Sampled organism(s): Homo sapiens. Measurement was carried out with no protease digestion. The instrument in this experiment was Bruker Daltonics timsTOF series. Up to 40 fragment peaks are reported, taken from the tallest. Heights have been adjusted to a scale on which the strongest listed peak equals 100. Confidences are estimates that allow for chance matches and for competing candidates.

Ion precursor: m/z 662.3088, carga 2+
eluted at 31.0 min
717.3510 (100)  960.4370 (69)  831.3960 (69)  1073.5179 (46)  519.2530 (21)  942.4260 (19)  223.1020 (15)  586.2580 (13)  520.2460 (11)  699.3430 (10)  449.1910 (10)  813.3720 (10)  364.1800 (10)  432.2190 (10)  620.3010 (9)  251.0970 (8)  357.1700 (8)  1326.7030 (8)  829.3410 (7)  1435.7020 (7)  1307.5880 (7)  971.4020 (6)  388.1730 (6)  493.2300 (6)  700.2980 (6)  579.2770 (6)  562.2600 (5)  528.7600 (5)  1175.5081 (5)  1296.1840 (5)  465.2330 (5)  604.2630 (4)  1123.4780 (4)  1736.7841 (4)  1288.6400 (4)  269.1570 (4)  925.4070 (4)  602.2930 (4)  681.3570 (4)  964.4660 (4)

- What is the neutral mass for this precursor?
  The neutral mass is 1322.603 Da, from (m/z − 1.00728) × 2.

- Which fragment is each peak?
  223.1020 a2, 251.0970 b2, 269.1570 y2, 357.1700 internal LEN, 364.1800 b3, 432.2190 y3, 465.2330 a4, 493.2300 b4, 519.2530 y4, 528.7600 y9-NH3(2+), 586.2580 internal PTSYH, 602.2930 y5-H2O, 620.3010 y5, 699.3430 y6-H2O, 717.3510 y6, 813.3720 y7-H2O, 831.3960 y7, 942.4260 y8-H2O, 960.4370 y8, 1073.5179 y9, 1175.5081 b10-NH3

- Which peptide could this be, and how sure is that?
  SYLENPTSYHL 99%